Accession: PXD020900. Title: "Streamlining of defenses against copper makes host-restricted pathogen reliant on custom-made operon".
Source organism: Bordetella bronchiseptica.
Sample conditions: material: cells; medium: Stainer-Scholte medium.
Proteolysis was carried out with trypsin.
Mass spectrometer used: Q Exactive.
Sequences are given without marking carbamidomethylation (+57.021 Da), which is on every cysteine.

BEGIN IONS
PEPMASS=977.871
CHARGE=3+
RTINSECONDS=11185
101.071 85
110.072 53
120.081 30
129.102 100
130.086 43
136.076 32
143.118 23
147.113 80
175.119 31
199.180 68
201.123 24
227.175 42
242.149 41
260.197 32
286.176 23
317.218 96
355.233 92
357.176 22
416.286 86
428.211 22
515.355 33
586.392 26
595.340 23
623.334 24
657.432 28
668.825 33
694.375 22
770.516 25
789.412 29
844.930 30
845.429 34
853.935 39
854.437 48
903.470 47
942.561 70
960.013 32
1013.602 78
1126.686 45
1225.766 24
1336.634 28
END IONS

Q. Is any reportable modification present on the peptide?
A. No modification to report.

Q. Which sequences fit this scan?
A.
  LLQMHANNREEIKEVLAGDIAAVVGLK | 99%

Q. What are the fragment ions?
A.
Q immonium: 101.071
H immonium: 110.072
y1-H2O: 129.102
y1-NH3: 130.086
y1: 147.113
a2: 199.180
b2: 227.175
int LQ: 242.149
y2: 260.197
y3: 317.218
b3: 355.233
int LAGD: 357.176
y4: 416.286
y5: 515.355
y6: 586.392
a5: 595.340
b5: 623.334
y7: 657.432
b11^2+: 668.825
b6: 694.375
y8: 770.516
b13^2+: 789.412
b14-H2O^2+: 844.930
b14-NH3^2+: 845.429
b14^2+: 853.935
b14^2+ M+1: 854.437
b15^2+: 903.470
y10: 942.561
b16^2+: 960.013
y11: 1013.602
y12: 1126.686
b11: 1336.634

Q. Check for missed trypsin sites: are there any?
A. The peptide has 2, after R9 and K13.